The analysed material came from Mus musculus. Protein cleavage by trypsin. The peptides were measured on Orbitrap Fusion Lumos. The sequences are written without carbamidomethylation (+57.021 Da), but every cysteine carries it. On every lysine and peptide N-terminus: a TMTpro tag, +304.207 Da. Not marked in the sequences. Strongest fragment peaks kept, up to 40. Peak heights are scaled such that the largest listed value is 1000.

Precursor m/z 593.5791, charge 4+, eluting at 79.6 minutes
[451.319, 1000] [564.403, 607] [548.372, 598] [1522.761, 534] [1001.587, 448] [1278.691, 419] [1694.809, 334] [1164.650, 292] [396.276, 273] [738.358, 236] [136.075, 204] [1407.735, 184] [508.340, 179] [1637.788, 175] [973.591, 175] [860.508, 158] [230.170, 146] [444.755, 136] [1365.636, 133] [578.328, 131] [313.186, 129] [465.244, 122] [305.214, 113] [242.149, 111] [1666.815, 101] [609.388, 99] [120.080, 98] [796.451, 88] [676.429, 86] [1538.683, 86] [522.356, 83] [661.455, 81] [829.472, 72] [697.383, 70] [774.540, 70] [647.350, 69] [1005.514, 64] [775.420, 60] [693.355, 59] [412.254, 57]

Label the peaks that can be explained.
451.32: y1 +K; 564.40: y2 +I; 775.42: b4; 444.76: b5 2+ +I; 1001.59: b6 +I; 1164.65: b7 +Y; 1278.69: b8 +N; 1407.74: b9 +E; 1522.76: b10 +D; 1637.79: b11 +N[+0.9840]; 1694.81: b12 +G; 973.59: a6; 1666.82: a12; 136.08: imm(Y); 305.21: intact tag

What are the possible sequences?
RGPCIIYNEDN[+0.9840]GIIK (prob. 0.95)